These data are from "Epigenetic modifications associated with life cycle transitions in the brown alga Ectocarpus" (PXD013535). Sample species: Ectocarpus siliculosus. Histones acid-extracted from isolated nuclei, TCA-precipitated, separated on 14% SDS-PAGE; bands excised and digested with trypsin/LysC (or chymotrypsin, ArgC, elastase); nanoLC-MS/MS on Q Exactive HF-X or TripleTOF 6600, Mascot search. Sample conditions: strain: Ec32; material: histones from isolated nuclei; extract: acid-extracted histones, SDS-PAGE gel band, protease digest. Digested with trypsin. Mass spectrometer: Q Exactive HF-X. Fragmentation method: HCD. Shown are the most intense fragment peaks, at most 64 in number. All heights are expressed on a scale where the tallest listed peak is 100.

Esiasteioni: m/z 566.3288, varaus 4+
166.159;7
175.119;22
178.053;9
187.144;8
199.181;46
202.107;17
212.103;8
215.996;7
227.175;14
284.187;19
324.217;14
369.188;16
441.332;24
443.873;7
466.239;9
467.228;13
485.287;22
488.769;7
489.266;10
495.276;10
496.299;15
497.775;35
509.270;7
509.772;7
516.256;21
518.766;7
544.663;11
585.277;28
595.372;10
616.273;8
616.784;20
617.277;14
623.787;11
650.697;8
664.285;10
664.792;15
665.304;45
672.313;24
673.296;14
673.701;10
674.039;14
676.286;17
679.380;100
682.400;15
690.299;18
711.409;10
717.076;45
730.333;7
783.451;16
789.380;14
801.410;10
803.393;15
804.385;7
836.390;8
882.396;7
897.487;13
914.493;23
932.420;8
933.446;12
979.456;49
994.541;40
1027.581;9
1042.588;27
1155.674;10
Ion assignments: 679.380 y18 3+, 199.181 a2, 717.076 y19 3+, 994.541 y9, 497.775 y9 2+, 175.119 y1, 783.451 y7, 496.299 y4, 682.400 y6, 227.175 b2, 897.487 y8, 489.266 y9-NH3 2+, 595.372 y5, 1027.581 b9, 488.769 y9-H2O 2+
Top hit: ILSTLDREVLKPNTSVALHR (0.99)
Modifications: none
Molecular formula: C99H172N30O30
Intensity explained: 36%
From protein: AAA+ ATPase domain-containing protein (Esi_0079_0040, D7G6R8)
Neutral mass: 2261.286 Da